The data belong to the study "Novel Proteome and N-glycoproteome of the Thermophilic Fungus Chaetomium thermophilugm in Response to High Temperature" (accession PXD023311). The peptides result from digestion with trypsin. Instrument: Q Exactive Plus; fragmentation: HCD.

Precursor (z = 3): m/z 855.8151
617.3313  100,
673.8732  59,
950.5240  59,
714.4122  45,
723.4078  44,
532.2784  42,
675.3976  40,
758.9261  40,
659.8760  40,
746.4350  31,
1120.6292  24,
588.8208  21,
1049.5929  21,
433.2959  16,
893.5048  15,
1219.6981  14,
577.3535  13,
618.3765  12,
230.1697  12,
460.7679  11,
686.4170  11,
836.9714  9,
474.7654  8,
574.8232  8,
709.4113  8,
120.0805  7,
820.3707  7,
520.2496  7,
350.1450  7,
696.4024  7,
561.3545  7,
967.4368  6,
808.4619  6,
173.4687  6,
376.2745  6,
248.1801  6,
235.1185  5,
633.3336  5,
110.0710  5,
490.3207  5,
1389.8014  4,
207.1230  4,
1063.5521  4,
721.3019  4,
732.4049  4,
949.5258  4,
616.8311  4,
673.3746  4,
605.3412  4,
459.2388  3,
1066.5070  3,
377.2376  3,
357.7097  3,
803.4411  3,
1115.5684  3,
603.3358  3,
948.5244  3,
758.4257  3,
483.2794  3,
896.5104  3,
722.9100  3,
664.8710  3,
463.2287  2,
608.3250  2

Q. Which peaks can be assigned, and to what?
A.
- 110.0710: Imm-H
- 120.0805: Imm-F
- 207.1230: int(HP-CO)
- 230.1697: intact tag
- 235.1185: int(HP)
- 350.1450: int(PHD)
- 357.7097: b4^2+
- 376.2745: y1
- 377.2376: b1
- 433.2959: y2
- 463.2287: int(PHDL)
- 474.7654: b6^2+
- 490.3207: b2
- 520.2496: int(PHDLG)
- 532.2784: b7^2+
- 561.3545: y3
- 577.3535: b3
- 588.8208: b8^2+
- 608.3250: b9-H2O^2+
- 617.3313: b9^2+
- 618.3765: y4
- 633.3336: int(PHDLGI)
- 664.8710: b10-H2O^2+
- 673.8732: b10^2+
- 675.3976: y5
- 686.4170: a4
- 696.4024: b4-H2O
- 714.4122: b4
- 723.4078: b11^2+
- 746.4350: y6
- 758.9261: b12^2+
- 808.4619: b13^2+
- 836.9714: b14^2+
- 893.5048: y7
- 948.5244: b6
- 950.5240: y8
- 1049.5929: y9
- 1063.5521: b7
- 1120.6292: y10
- 1219.6981: y11
- 1389.8014: y13

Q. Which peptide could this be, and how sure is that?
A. [TMT6plex]-FLSHPHDLGIVAVGFAGGQGK[TMT6plex], probability 99%

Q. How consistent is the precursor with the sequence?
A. The computed m/z is 855.8163; the error is therefore -1.3 ppm.

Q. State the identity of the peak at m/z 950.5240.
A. m/z 950.5240 is assigned as y8, that is, the last 8 residues (GFAGGQGK), charge 1+.

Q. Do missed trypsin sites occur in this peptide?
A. No missed cleavages.